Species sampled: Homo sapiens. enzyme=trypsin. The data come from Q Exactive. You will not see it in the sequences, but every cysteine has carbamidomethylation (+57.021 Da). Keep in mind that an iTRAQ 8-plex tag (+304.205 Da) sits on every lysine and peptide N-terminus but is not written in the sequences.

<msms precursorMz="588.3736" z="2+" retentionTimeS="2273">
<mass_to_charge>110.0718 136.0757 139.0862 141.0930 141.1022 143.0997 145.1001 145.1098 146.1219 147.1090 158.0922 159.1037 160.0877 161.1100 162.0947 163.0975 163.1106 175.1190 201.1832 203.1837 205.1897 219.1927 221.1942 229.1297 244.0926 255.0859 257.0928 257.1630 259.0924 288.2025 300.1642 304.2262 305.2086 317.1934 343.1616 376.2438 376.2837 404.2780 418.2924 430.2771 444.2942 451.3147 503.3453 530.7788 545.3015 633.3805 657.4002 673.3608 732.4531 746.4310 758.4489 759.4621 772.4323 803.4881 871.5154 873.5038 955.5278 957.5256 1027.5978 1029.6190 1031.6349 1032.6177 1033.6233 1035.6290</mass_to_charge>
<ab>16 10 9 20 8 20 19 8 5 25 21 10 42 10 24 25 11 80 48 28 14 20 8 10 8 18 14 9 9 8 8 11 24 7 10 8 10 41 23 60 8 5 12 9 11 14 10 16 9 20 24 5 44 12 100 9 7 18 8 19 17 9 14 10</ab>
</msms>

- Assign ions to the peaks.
  175.1190 is y1+ +R | 444.2942 is y4+ +AVV | 657.4002 is y6+ +NV | 758.4489 is y7+ +T | 418.2924 is b1+ +L | 633.3805 is b3+ +TN | 732.4531 is b4+ +V | 803.4881 is b5+ +A | 158.0922 is y1-NH3+ | 257.1630 is y2-NH3+ | 305.2086 is intact tag

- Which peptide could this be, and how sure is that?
  LTNVAVVR, probability 99%
Probable second peptide in the scan: VVQDLAAR (2+), giving 317.1934 is y3+ | 430.2771 is y4+ | 503.3453 is b2+ | 545.3015 is y5+ | 673.3608 is y6+ | 746.4310 is b4+ | 772.4323 is y7+